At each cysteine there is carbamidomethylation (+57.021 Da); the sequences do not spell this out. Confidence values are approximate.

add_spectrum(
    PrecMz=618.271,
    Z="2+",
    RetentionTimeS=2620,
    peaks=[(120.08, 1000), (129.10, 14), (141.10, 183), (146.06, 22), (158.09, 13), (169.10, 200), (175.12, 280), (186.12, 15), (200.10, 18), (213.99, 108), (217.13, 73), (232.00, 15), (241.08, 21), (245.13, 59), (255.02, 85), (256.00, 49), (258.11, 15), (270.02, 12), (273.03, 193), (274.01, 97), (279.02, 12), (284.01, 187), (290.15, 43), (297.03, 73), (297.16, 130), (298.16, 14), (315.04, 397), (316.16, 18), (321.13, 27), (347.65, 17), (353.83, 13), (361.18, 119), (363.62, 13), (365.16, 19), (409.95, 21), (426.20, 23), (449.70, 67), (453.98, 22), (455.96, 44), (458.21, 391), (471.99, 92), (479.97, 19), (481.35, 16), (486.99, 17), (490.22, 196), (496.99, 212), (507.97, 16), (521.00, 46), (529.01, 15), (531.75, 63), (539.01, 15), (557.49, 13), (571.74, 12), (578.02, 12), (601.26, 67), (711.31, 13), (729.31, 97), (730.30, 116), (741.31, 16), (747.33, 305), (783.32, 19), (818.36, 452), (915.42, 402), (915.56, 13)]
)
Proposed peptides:
#1 (+42.01)-MFPAQEEADR 99%
Molecular formula: C52H78N14O19S
Theoretical neutral mass: 1234.5288 Da
Matched intensity: 69%
Backbone bonds with an ion: 8 of 9
Taxon: Homo sapiens
Measured neutral mass: 1234.527 Da
Marked peaks: 120.08: immonium F, 141.10: int PA-CO, 146.06: a1+, 158.09: y1-NH3+, 169.10: int PA, 175.12: y1+, 200.10: int AQ, 217.13: int FP-CO, 245.13: int FP, 258.11: int QE, 290.15: y2+, 297.16: int PAQ, 316.16: int FPA, 321.13: b2+, 361.18: y3+, 365.16: y6-H2O++, 426.20: int PAQE, 449.70: y8-NH3++, 458.21: y8++, 490.22: y4+, 531.75: y9++, 601.26: y5-H2O+, 729.31: y6-H2O+, 730.30: y6-NH3+, 747.33: y6+, 818.36: y7+, 915.42: y8+

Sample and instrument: The sample was prepared from Homo sapiens. Peptides were generated by digestion with trypsin. The spectra were recorded with HCD fragmentation.